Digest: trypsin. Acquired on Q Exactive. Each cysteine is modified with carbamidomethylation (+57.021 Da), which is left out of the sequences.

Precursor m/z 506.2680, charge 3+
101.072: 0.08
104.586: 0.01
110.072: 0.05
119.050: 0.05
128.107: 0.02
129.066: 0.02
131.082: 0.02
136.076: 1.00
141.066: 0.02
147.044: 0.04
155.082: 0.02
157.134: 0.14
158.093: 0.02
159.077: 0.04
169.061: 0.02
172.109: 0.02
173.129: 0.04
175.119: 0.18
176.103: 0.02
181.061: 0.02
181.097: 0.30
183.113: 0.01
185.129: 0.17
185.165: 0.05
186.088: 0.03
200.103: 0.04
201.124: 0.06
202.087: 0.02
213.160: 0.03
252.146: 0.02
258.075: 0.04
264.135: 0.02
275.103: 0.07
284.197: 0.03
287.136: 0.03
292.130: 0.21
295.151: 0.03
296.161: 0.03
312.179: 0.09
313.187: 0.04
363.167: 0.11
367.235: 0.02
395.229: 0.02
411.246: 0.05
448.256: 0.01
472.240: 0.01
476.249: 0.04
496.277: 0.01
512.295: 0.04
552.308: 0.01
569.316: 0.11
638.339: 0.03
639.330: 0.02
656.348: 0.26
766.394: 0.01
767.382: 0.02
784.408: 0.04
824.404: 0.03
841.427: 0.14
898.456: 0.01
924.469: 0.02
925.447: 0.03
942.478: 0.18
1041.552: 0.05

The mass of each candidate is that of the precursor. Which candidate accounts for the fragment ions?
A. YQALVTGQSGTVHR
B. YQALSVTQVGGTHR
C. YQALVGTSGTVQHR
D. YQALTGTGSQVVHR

Option A: YQALVTGQSGTVHR.

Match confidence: high, 99%
Fragment ions:
immonium Q 101.072
immonium H 110.072
int. TG-CO 131.082
immonium Y 136.076
int. TG-H2O 141.066
int. AL-CO 157.134
y1-NH3 158.093
int. TG 159.077
int. QA-CO 172.109
int. VT-CO 173.129
y1 175.119
int. VT-H2O 183.113
int. AL 185.129
int. LV-CO 185.165
int. GQ 186.088
int. QA 200.103
int. VT 201.124
int. LV 213.160
a2 264.135
b2-NH3 275.103
int. ALV 284.197
int. TGQ 287.136
b2 292.130
y2-NH3 295.151
y2 312.179
int. QAL 313.187
b3 363.167
y3 411.246
a4 448.256
b4 476.249
y4 512.295
y5 569.316
y6-H2O 638.339
y6 656.348
y7-H2O 766.394
y7-NH3 767.382
y7 784.408
y8-NH3 824.404
y8 841.427
y9-H2O 924.469
y9-NH3 925.447
y9 942.478
y10 1041.552